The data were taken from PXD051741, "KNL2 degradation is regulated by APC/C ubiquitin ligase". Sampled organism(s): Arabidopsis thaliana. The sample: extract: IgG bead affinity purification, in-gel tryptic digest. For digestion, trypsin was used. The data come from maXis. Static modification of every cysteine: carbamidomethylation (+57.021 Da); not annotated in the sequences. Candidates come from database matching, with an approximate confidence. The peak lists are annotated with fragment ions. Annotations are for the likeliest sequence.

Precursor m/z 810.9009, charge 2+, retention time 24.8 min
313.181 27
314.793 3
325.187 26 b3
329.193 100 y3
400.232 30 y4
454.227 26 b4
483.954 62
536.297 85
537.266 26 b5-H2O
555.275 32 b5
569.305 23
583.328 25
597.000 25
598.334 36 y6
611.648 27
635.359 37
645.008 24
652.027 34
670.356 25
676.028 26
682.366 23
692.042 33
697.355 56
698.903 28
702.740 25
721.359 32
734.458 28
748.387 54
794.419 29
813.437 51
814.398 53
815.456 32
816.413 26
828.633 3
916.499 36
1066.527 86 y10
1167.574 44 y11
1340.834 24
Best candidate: LPNETPNEQPTAPGR
Probability correct: 90%
Modifications: none; Calculated monoisotopic mass: 1619.7903 Da; Bond coverage: 6 of 14; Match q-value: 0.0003; Neutral mass: 1619.787 Da; Residues the ladder does not order: L1-N3, P6-Q9, P10-T11, P13-R15